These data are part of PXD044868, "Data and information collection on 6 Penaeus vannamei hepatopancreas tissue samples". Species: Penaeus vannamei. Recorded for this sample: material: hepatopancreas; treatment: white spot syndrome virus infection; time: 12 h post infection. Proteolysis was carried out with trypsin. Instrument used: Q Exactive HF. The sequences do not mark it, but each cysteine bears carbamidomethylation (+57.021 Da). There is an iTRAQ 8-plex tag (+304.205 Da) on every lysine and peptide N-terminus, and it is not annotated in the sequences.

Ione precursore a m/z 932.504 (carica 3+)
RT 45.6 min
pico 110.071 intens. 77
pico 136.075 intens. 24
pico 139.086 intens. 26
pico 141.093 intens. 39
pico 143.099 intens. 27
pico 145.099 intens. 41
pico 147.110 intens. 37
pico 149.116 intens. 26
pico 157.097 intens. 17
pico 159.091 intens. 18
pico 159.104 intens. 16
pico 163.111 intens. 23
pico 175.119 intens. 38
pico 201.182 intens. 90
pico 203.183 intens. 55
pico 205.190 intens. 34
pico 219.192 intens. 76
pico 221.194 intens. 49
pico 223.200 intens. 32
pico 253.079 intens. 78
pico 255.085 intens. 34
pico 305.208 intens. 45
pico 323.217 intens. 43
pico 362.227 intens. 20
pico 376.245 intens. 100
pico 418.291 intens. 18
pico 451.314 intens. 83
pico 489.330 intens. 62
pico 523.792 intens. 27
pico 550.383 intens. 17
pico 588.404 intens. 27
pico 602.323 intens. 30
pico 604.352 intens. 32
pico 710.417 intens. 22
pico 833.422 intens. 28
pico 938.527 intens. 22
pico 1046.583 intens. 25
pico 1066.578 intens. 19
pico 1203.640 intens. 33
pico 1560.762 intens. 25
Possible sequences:
- AIVNTNEFSQAIHQEVCVK - high
Formula: C108[13C]14H199N33[15N]2O37S | Theoretical neutral mass: 2794.4897 Da | Bond coverage: 10 of 18 | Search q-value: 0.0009 | Residues whose order the peaks leave open: N4-E7, F8-I12, E15-V16
Ions assigned: 376.25: b1; 451.31: y1; 110.07: imm(H); 489.33: b2; 1203.64: y7; 602.32: y7(2+); 588.40: b3; 1046.58: b7; 710.42: y3; 938.53: y5; 1066.58: y6; 550.38: y2